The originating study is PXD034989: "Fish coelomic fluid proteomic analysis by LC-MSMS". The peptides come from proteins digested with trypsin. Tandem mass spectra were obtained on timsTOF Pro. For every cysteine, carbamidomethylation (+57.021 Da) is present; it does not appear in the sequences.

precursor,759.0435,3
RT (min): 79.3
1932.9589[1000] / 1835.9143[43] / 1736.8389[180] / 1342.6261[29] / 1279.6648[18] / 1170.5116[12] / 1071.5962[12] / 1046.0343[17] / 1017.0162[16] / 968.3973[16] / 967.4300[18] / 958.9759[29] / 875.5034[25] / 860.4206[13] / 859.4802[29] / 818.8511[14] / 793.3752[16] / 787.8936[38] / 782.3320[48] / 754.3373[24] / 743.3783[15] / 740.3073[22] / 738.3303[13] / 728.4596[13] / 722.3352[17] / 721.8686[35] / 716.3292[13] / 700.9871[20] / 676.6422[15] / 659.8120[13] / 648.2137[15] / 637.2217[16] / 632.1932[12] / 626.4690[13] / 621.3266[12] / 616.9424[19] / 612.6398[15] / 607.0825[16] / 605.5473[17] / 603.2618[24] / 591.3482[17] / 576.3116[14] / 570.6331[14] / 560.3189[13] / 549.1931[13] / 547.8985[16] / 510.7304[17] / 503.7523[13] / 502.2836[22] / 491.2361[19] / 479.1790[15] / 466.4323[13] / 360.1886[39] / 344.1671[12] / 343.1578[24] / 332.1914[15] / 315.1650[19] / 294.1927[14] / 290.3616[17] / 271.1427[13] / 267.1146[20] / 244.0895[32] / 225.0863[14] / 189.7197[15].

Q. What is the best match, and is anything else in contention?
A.
1) DAGVPVYMYEFQQRPSIFK (prob. 99%)

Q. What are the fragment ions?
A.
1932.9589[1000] [y15] / 1835.9143[43] [y14] / 1736.8389[180] [y13] / 1342.6261[29] [?] / 1279.6648[18] [y10] / 1170.5116[12] [?] / 1071.5962[12] [?] / 1046.0343[17] [?] / 1017.0162[16] [?] / 968.3973[16] [?] / 967.4300[18] [?] / 958.9759[29] [?] / 875.5034[25] [y7] / 860.4206[13] [y13-NH3 2+] / 859.4802[29] [?] / 818.8511[14] [?] / 793.3752[16] [?] / 787.8936[38] [?] / 782.3320[48] [?] / 754.3373[24] [?] / 743.3783[15] [?] / 740.3073[22] [?] / 738.3303[13] [?] / 728.4596[13] [?] / 722.3352[17] [?] / 721.8686[35] [y11 2+] / 716.3292[13] [?] / 700.9871[20] [?] / 676.6422[15] [?] / 659.8120[13] [?] / 648.2137[15] [?] / 637.2217[16] [?] / 632.1932[12] [?] / 626.4690[13] [?] / 621.3266[12] [?] / 616.9424[19] [?] / 612.6398[15] [?] / 607.0825[16] [?] / 605.5473[17] [?] / 603.2618[24] [?] / 591.3482[17] [y5] / 576.3116[14] [?] / 570.6331[14] [?] / 560.3189[13] [?] / 549.1931[13] [?] / 547.8985[16] [?] / 510.7304[17] [?] / 503.7523[13] [?] / 502.2836[22] [y8 2+] / 491.2361[19] [?] / 479.1790[15] [?] / 466.4323[13] [?] / 360.1886[39] [int PVY] / 344.1671[12] [?] / 343.1578[24] [b4] / 332.1914[15] [?] / 315.1650[19] [a4] / 294.1927[14] [?] / 290.3616[17] [?] / 271.1427[13] [?] / 267.1146[20] [?] / 244.0895[32] [b3] / 225.0863[14] [?] / 189.7197[15] [?].

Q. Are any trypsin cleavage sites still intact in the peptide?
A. No missed sites.